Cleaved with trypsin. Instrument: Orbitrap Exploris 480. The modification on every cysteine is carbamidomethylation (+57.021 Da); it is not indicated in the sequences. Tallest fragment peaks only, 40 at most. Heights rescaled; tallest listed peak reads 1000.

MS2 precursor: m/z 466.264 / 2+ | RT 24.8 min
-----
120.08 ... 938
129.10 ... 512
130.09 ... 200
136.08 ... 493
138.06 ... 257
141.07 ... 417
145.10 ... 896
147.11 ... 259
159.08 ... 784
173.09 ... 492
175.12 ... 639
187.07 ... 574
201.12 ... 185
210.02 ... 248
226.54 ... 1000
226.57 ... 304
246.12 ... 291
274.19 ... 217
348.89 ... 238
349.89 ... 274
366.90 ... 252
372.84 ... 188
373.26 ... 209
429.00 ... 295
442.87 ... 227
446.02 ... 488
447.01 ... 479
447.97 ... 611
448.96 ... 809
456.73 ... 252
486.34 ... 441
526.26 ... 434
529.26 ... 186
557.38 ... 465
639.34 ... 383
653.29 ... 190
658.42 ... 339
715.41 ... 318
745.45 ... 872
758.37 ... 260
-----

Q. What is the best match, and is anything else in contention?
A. GESTALVVR
P(correct): 99%

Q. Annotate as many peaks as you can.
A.
  159.08 a2
  175.12 y1
  187.07 b2
  274.19 y2
  373.26 y3
  486.34 y4
  557.38 y5
  658.42 y6
  745.45 y7

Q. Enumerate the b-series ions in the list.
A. b2.

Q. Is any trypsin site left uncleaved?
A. None present.

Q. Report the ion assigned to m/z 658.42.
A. Ion y6 is the peak at m/z 658.42: the last 6 residues (TALVVR), charge 1+.